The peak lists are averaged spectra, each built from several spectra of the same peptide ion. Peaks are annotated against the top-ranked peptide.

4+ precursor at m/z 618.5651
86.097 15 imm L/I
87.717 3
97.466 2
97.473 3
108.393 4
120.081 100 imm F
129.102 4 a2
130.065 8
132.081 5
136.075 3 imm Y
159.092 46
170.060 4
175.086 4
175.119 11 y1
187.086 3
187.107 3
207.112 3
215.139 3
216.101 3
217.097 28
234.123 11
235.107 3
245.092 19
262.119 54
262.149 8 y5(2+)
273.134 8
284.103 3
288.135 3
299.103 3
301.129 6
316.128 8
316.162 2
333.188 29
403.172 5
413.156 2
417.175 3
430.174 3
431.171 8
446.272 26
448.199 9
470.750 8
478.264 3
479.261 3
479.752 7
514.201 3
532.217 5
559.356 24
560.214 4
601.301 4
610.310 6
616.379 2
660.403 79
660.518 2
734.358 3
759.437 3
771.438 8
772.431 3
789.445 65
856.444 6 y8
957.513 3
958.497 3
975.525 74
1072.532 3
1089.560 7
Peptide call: VGFDKVEIDPMGN[Deamidated]VLGYIGHGPR (confidence 0.60)

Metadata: Origin (species): Escherichia coli. How were the ions fragmented? By HCD.